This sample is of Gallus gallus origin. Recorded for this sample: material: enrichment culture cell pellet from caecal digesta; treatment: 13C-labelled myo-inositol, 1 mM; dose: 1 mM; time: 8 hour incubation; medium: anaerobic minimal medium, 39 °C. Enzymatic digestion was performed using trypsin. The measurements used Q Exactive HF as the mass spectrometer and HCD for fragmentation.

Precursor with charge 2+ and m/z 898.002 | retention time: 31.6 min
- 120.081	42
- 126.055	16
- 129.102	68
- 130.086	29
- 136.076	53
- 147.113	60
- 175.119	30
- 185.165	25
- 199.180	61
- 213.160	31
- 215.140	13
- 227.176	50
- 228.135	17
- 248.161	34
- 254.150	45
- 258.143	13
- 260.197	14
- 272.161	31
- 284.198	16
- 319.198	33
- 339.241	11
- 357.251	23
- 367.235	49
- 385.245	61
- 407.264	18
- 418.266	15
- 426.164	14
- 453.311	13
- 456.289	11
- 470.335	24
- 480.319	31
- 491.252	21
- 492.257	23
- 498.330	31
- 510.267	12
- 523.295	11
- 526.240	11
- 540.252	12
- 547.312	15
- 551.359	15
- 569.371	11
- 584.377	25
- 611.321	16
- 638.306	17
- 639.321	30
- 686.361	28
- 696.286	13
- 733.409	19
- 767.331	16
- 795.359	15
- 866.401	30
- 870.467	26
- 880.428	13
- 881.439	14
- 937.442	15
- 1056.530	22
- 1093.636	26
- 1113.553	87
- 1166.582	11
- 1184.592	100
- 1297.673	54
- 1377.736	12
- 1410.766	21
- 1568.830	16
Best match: ILGTLLAGGEHSVEVATK
Posterior probability: 0.99
Runners-up: none
Calculated mass: 1793.9887 Da
Intensity explained: 62%
Cleavages seen: 14 of 17
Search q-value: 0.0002
Stretches of unproven order: G9-E10, S12-V13
Peaks accounted for:
- 120.081	42 <?>
- 126.055	16 <?>
- 129.102	68 <y1-18>
- 130.086	29 <y1-17>
- 136.076	53 <?>
- 147.113	60 <y1>
- 175.119	30 <?>
- 185.165	25 <?>
- 199.180	61 <a2>
- 213.160	31 <?>
- 215.140	13 <internal TL>
- 227.176	50 <b2>
- 228.135	17 <?>
- 248.161	34 <y2>
- 254.150	45 <internal LGT-18>
- 258.143	13 <?>
- 260.197	14 <?>
- 272.161	31 <internal LGT>
- 284.198	16 <b3>
- 319.198	33 <y3>
- 339.241	11 <?>
- 357.251	23 <a4>
- 367.235	49 <b4-18>
- 385.245	61 <b4>
- 407.264	18 <?>
- 418.266	15 <y4>
- 426.164	14 <?>
- 453.311	13 <?>
- 456.289	11 <?>
- 470.335	24 <a5>
- 480.319	31 <b5-18>
- 491.252	21 <y9-18^2>
- 492.257	23 <?>
- 498.330	31 <b5>
- 510.267	12 <?>
- 523.295	11 <?>
- 526.240	11 <?>
- 540.252	12 <?>
- 547.312	15 <y5>
- 551.359	15 <?>
- 569.371	11 <?>
- 584.377	25 <?>
- 611.321	16 <?>
- 638.306	17 <?>
- 639.321	30 <?>
- 686.361	28 <?>
- 696.286	13 <?>
- 733.409	19 <y7>
- 767.331	16 <?>
- 795.359	15 <?>
- 866.401	30 <?>
- 870.467	26 <y8>
- 880.428	13 <?>
- 881.439	14 <?>
- 937.442	15 <?>
- 1056.530	22 <y10>
- 1093.636	26 <?>
- 1113.553	87 <y11>
- 1166.582	11 <y12-18>
- 1184.592	100 <y12>
- 1297.673	54 <y13>
- 1377.736	12 <b14>
- 1410.766	21 <y14>
- 1568.830	16 <y16>